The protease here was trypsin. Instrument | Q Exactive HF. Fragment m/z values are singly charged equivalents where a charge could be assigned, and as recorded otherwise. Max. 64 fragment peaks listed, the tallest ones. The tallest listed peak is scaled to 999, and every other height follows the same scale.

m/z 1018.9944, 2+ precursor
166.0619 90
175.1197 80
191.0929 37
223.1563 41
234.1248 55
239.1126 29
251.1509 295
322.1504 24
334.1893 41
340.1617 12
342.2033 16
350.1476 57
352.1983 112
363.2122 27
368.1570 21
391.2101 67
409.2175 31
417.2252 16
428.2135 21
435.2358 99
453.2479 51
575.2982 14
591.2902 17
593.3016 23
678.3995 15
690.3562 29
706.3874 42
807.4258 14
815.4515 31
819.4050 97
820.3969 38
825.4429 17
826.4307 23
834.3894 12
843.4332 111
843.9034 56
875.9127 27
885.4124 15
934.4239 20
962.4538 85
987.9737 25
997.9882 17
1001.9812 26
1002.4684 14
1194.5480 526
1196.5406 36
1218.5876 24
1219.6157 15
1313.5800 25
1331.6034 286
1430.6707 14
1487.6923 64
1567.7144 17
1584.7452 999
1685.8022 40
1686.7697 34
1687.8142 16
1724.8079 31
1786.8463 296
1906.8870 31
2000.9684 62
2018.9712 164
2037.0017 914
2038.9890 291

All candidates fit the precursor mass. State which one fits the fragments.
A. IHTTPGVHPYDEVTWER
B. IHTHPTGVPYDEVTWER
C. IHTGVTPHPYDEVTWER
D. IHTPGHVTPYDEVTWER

Candidate A: IHTTPGVHPYDEVTWER. Matched b and y ions stand at 18 for A, 13 for B, 16 for C and 13 for D.

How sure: 0.99
Fragment ions: 175.1197 (y(1)), 223.1563 (a(2)), 239.1126 (internal HT), 251.1509 (b(2)), 322.1504 (internal HTT-H2O), 334.1893 (b(3)-H2O), 340.1617 (internal HTT), 352.1983 (b(3)), 391.2101 (internal PGVH), 435.2358 (b(4)-H2O), 453.2479 (b(4)), 591.2902 (y(4)), 690.3562 (y(5)), 706.3874 (b(7)), 819.4050 (y(6)), 825.4429 (b(8)-H2O), 834.3894 (y(14)-H2O²⁺), 885.4124 (y(15)-NH3²⁺), 934.4239 (y(7)), 962.4538 (y(16)²⁺), 1194.5480 (y(9)), 1218.5876 (b(11)), 1313.5800 (y(10)-H2O), 1331.6034 (y(10)), 1430.6707 (y(11)), 1487.6923 (y(12)), 1567.7144 (y(13)-NH3), 1584.7452 (y(13)), 1685.8022 (y(14)), 1786.8463 (y(15)), 1906.8870 (y(16)-NH3)